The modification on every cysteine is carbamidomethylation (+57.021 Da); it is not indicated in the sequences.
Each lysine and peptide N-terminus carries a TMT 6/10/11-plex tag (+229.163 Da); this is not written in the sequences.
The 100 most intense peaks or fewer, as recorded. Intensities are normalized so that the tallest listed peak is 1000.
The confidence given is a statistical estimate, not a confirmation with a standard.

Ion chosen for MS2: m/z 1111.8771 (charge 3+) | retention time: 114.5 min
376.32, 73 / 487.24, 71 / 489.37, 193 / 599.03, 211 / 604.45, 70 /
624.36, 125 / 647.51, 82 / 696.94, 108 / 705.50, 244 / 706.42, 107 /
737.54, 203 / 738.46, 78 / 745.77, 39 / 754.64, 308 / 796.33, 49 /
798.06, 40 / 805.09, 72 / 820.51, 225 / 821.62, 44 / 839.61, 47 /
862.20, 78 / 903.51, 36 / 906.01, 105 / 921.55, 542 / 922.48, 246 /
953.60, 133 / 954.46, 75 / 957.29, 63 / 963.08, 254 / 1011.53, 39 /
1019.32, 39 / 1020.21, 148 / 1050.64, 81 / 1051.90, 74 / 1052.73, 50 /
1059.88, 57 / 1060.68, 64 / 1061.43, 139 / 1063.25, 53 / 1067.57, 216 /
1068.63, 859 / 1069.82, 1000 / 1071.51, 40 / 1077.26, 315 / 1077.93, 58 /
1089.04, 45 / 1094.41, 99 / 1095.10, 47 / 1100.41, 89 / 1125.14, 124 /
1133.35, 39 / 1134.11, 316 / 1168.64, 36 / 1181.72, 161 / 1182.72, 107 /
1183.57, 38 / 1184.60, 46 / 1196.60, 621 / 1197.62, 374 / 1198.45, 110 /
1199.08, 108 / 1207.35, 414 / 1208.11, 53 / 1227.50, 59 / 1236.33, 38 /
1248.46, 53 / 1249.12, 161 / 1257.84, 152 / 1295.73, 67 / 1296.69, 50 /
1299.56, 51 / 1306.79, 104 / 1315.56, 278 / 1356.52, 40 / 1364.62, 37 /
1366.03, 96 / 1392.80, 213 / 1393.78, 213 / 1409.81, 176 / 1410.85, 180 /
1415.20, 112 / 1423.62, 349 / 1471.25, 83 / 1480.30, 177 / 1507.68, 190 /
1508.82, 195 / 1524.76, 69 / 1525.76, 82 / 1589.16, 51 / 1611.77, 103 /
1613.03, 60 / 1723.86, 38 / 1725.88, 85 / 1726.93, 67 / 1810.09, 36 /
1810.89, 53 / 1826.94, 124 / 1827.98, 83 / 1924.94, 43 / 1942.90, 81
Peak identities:
376.32 → y1 +K
489.37 → y2 +L
604.45 → y3 +D
705.50 → y4 +T
820.51 → y5 +D
921.55 → y6 +T
1068.63 → y7 +F
1181.72 → y8 +L
1295.73 → y9 +N
1409.81 → y10 +N
1524.76 → y11 +D
1611.77 → y12 +S
1725.88 → y13 +N
1826.94 → y14 +T
1069.82 → y17^2 +PVD
487.24 → b2 +EQ
624.36 → b3 +H
737.54 → b4 +L
953.60 → b6 +SE
1067.57 → b7 +N
1196.60 → b8 +E
599.03 → b8^2
647.51 → b9^2 +P
696.94 → b10^2 +V
1507.68 → b11 +D
754.64 → b11^2
805.09 → b12^2 +T
862.20 → b13^2 +N
1924.94 → b15 +SD
1020.21 → b16^2 +N
1077.26 → b17^2 +N
1207.35 → b19^2 +LF
1257.84 → b20^2 +T
1315.56 → b21^2 +D
1366.03 → b22^2 +T
1423.62 → b23^2 +D
903.51 → y6-H2O
1060.68 → y17-H2O^2
1168.64 → a8
1050.64 → y7-H2O or b7-NH3
1392.80 → b10 or y10-NH3
706.42 → y4 iso1
738.46 → b4 iso1
821.62 → y5 iso1
922.48 → y6 iso1
954.46 → b6 iso1
1182.72 → y8 iso1
1197.62 → b8 iso1
1296.69 → y9 iso1
1410.85 → y10 iso1
1508.82 → b11 iso1
1525.76 → y11 iso1
1726.93 → y13 iso1
1827.98 → y14 iso1
Plausible peptides:
* EQHLSENEPVDTNSDNNLFTDTDLK: 99%
Modified residues: only the fixed ones
Molecular formula: C135[13C]8H223N35[15N]2O54
Monoisotopic mass: 3332.6050 Da
Explained intensity: 74%
Backbone bonds with an ion: 22 of 24
Source protein: Nibrin (NBN, O60934)
Protein's organism: Homo sapiens
Neutral mass: 3332.609 Da
Order not fixed by the main ion series: E1-Q2, S5-E6

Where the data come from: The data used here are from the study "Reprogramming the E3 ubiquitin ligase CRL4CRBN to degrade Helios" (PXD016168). Sample species: Homo sapiens. Sample details: run type: fraction series; strain: Jurkat; material: cells; health: T-cell acute lymphoblastic leukemia cell line; time: 4 hours; tmt channels: vehicle (DMSO) x3, ALV1 1 µM, ALV2 1 µM; fraction: 14. Digest: trypsin. How were the spectra acquired? On Orbitrap Fusion Lumos, using CID. Fragment tolerance: 0.5 m/z.